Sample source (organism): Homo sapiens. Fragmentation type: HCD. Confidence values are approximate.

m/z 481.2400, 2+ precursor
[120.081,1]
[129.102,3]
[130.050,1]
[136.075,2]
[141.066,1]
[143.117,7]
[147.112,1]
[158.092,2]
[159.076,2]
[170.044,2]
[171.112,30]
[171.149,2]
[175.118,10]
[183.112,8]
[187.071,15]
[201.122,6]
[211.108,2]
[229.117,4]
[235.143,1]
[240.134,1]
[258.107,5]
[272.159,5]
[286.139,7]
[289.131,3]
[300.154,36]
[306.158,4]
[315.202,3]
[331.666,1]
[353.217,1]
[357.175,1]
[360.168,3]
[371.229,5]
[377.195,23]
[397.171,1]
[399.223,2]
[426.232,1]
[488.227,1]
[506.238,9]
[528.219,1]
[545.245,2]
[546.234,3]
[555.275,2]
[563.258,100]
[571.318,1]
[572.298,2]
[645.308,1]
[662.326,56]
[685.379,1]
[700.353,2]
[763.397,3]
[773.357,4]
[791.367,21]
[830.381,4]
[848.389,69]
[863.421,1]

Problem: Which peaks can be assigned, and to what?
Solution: 175.12 -> y1; 306.16 -> y2; 377.20 -> y3; 506.24 -> y4; 563.26 -> y5; 662.33 -> y6; 331.67 -> y6 2+; 791.37 -> y7; 848.39 -> y8; 171.11 -> b2; 300.15 -> b3; 399.22 -> b4; 158.09 -> y1-NH3; 289.13 -> y2-NH3; 360.17 -> y3-NH3; 488.23 -> y4-H2O; 545.25 -> y5-H2O; 546.23 -> y5-NH3; 773.36 -> y7-H2O; 830.38 -> y8-H2O; 143.12 -> a2; 272.16 -> a3; 371.23 -> a4; 159.08 -> int(GE-CO); 187.07 -> int(GE); 201.12 -> int(EV-CO); 211.11 -> int(EV-H2O); 229.12 -> int(EV); 258.11 -> int(GEA); 286.14 -> int(GEV); 357.18 -> int(VGEA)

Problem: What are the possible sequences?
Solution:
1) LGEVGEAMR (prob. 99%)

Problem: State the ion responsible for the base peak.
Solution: The ion observed at m/z 563.258 is y5. It represents the last 5 residues (GEAMR), charge 1+.

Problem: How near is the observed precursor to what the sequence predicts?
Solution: Error in ppm: -4.6 (calculated m/z 481.2422).

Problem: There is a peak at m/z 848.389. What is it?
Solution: At m/z 848.389: y8, corresponding to the last 8 residues (GEVGEAMR), charge 1+.

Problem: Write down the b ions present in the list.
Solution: b2, b3 and b4.